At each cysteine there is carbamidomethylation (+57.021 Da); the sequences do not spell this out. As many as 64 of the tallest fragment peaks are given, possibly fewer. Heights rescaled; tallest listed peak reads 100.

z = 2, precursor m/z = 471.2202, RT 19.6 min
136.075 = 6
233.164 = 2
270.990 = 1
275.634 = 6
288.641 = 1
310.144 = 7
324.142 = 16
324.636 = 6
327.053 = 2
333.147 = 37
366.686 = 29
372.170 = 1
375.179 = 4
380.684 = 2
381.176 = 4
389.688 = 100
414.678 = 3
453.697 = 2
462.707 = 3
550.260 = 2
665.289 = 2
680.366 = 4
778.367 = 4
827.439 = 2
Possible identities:
- M[Oxidation]NINASIY (confidence 0.45)
Measured neutral mass: 940.426 Da
Matched peaks:
* 136.08 = imm Y
* 462.71 = precursor-NH3^2
* 550.26 = y5-NH3
* 680.37 = y6

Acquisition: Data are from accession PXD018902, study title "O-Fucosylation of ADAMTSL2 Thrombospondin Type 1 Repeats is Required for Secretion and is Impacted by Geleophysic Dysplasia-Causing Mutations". The sample comes from Mus musculus. The sample: strain: HEK293T (expression host); material: purified recombinant ADAMTSL2-Myc-6xHis protein. The protein sample was treated with chymotrypsin for digestion. MS2 spectra: HCD, acquired on Q Exactive.